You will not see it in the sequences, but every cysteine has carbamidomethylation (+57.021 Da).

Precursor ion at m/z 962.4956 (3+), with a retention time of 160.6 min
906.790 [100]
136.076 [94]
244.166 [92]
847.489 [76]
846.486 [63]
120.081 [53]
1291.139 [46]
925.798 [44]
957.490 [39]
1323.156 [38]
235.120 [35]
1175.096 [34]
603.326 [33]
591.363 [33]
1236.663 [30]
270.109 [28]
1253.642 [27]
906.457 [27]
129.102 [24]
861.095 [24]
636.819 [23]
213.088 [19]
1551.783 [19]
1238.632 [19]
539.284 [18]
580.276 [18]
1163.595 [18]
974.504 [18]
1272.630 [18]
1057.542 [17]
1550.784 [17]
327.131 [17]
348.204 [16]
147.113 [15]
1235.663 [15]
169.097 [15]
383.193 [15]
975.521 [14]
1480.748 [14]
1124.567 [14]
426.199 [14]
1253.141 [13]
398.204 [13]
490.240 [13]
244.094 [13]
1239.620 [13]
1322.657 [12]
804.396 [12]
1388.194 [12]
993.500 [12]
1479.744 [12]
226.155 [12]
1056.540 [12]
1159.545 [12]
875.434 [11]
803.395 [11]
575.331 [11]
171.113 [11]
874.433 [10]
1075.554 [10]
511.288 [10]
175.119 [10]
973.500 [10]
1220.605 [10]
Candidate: IGPDGVTYAVTYVANEGGFQPSAPHIPK, 0.90
Calculated mass: 2884.4396 Da | Precursor error: +8.8 ppm | Matched intensity: 42% | Bond coverage: 12 of 27 | From protein: LCP18 (692371, O96052) | Location: 77-104 | Species: Bombyx mori | Precursor neutral mass: 2884.465 Da | Cleavage: one end was not made by the enzyme | Order not fixed by the main ion series: I1-G2, P3-D4, G5-V6, T7-Y8, Y12-E16, G17-Q20, P21-A23, P24-I26
Fragment matches:
120.081: immonium F
129.102: y1-H2O
136.076: immonium Y
147.113: y1
171.113: b2
226.155: y2-H2O
244.094: internal EGG
244.166: y2
270.109: internal GPD
327.131: internal GPDG
348.204: internal PHI
383.193: b4
490.240: internal PSAPH
511.288: a6
539.284: b6
591.363: y5
603.326: internal PSAPHI
803.395: b8
846.486: y8
874.433: b9
875.434: b9 iso1
906.457: y17++
973.500: b10
1056.540: b11-H2O
1235.663: y12

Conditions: Species: Bombyx mori. The enzyme used for digestion was trypsin. Instrument and fragmentation method: Q Exactive HF, HCD.